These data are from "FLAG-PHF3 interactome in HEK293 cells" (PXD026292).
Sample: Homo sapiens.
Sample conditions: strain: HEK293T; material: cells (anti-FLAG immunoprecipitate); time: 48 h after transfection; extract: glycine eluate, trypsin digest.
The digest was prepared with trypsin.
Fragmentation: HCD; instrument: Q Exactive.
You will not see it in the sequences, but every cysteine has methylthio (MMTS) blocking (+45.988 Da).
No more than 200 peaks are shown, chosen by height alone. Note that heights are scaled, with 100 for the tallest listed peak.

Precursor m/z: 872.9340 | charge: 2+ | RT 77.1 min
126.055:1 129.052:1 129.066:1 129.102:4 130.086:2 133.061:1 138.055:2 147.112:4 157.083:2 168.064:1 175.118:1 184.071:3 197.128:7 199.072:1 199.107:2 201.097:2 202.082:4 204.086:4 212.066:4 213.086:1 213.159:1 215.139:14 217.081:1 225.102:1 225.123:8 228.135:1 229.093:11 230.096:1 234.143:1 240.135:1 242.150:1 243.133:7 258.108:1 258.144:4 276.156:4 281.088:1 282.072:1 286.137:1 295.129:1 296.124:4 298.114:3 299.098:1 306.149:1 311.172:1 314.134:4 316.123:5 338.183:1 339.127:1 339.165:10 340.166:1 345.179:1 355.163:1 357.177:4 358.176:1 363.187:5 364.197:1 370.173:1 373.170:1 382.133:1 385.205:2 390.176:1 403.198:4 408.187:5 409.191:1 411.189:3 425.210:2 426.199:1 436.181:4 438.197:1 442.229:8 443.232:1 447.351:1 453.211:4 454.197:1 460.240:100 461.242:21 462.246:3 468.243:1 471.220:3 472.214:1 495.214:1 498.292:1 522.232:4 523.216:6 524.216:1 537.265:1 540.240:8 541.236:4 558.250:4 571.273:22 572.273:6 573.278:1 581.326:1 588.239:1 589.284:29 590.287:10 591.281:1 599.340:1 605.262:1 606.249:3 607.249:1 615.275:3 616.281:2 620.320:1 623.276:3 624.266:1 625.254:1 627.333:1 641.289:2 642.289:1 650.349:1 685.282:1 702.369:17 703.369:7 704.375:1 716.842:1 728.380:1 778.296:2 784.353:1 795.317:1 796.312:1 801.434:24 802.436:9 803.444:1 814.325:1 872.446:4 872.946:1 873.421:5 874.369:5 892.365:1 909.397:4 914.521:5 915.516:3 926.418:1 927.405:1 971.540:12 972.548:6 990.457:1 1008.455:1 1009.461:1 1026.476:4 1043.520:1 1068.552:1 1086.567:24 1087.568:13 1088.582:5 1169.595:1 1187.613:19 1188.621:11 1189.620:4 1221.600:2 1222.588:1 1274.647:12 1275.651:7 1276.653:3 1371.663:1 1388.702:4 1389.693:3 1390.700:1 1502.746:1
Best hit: ELNNSTN(deam)GIVIEPSEK - near certain, 99%
Modified residues: deamidation on N7; Calculated mass: 1743.8527 Da; Mass error: +0.4 ppm; Bond coverage: 14 of 15; Source protein: BTB/POZ domain-containing protein KCTD2 (KCTD2, Q14681); Position in protein: 237-252; Species: Homo sapiens; Order not shown by the fragments: E1-L2
Assignments: 129.102 = y1-H2O+, 130.086 = y1-NH3+, 147.112 = y1+, 184.071 = NS-H2O internal, 199.072 = TN(deam)-H2O internal, 201.097 = NN-CO internal, 202.082 = NS internal, 213.159 = IV internal, 215.139 = a2+, 217.081 = TN(deam) internal, 225.123 = b2-H2O+, 228.135 = LN internal, 229.093 = NN internal, 230.096 = NN internal 13C, 243.133 = b2+, 258.144 = y2-H2O+, 276.156 = y2+, 286.137 = N(deam)GI internal, 296.124 = EPS-H2O internal, 298.114 = NNS-H2O internal, 314.134 = EPS internal, 316.123 = NNS internal, 339.165 = b3-H2O+, 340.166 = b3-H2O+ 13C, 345.179 = y3-H2O+, 357.177 = b3+, 358.176 = b3+ 13C, 363.187 = y3+, 385.205 = N(deam)GIV internal, 442.229 = y4-H2O+, 443.232 = y4-H2O+ 13C, 453.211 = b4-H2O+, 454.197 = b4-NH3+, 460.240 = y4+, 461.242 = y4+ 13C, 462.246 = y4+ 13C2, 471.220 = b4+, 540.240 = b5-H2O+, 558.250 = b5+, 571.273 = y5-H2O+, 572.273 = y5-H2O+ 13C, 573.278 = y5-H2O+ 13C2, 589.284 = y5+, 590.287 = y5+ 13C, 641.289 = b6-H2O+, 642.289 = b6-H2O+ 13C, 702.369 = y6+, 703.369 = y6+ 13C, 704.375 = y6+ 13C2, 801.434 = y7+, 802.436 = y7+ 13C, 803.444 = y7+ 13C2, 814.325 = b8-NH3+, 914.521 = y8+, 926.418 = b9-H2O+, 927.405 = b9-NH3+, 971.540 = y9+, 972.548 = y9+ 13C, 1026.476 = b10-NH3+, 1068.552 = y10-H2O+, 1086.567 = y10+, 1087.568 = y10+ 13C, 1169.595 = y11-H2O+, 1187.613 = y11+, 1188.621 = y11+ 13C, 1189.620 = y11+ 13C2, 1274.647 = y12+, 1275.651 = y12+ 13C, 1276.653 = y12+ 13C2, 1371.663 = y13-NH3+, 1388.702 = y13+, 1502.746 = y14+